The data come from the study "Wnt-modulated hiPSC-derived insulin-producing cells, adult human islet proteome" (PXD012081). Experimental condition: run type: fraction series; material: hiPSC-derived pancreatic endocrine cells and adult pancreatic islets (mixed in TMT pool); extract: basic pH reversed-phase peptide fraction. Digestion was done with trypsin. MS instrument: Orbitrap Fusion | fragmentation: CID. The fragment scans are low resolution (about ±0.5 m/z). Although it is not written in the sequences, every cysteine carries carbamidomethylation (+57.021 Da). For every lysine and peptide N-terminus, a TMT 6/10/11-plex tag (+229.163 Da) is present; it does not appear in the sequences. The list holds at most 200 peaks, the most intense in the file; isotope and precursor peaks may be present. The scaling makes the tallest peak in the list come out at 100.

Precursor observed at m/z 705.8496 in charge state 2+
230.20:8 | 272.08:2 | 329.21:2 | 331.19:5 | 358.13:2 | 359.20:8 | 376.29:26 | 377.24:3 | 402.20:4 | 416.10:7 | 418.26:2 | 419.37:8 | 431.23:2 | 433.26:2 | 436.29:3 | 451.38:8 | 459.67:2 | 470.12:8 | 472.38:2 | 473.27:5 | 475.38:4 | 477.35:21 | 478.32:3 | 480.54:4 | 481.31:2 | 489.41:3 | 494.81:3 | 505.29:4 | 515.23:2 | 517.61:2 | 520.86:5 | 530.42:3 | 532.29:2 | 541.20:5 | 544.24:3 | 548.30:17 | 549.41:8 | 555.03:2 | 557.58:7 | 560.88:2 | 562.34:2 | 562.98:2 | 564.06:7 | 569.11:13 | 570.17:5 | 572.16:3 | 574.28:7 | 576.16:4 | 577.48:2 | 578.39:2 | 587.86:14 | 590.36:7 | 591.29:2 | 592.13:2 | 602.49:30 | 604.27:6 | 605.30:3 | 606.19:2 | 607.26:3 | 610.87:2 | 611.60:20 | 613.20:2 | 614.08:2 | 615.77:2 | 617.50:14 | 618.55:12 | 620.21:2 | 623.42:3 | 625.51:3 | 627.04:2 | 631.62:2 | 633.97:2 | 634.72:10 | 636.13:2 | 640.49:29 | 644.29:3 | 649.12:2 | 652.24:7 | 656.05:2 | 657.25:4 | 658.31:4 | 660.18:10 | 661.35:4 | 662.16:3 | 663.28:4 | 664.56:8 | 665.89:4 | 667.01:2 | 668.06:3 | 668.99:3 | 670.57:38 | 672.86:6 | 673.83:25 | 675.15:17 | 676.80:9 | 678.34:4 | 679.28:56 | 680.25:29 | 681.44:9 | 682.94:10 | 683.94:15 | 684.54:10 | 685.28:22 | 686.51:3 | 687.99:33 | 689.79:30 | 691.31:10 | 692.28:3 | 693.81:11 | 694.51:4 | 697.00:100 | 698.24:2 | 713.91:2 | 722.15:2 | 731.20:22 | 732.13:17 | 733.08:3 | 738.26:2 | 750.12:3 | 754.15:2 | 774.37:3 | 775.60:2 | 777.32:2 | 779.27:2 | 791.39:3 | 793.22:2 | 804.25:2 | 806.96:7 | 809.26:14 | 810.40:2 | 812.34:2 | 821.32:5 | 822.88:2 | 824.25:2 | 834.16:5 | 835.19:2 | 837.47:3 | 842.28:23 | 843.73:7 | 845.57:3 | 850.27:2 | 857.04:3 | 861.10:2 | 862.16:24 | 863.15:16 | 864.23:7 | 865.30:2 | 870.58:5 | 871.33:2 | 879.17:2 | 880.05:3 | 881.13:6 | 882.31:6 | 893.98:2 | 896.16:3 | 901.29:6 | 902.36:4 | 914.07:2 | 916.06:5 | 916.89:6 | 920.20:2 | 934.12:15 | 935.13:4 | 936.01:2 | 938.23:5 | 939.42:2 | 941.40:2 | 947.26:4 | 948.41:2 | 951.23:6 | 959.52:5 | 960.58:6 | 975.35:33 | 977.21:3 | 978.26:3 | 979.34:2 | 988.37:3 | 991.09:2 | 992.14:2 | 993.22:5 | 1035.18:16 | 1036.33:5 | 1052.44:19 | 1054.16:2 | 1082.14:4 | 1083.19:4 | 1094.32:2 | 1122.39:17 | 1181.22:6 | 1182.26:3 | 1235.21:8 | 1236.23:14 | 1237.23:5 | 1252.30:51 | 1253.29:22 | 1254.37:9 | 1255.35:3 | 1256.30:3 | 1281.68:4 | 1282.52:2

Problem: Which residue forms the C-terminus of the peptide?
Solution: Arginine, R.

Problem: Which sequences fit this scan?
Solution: ENEEMLFNR
Confidence in the match: firm

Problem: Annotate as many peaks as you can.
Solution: 272.08: y2-NH3, 331.19: a1, 359.20: b1, 574.28: a3, 680.25: y5, 681.44: y5 isotope, 697.00: precursor-H2O++, 731.20: b4, 809.26: y6, 810.40: y6 isotope, 862.16: b5, 863.15: b5 isotope, 975.35: b6, 1052.44: y8, 1122.39: b7

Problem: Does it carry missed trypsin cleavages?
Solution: Missed sites: 0.

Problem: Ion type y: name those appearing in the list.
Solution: y5, y6 and y8.

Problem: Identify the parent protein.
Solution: Carboxypeptidase A2 (CPA2, P48052), residues 102 to 110.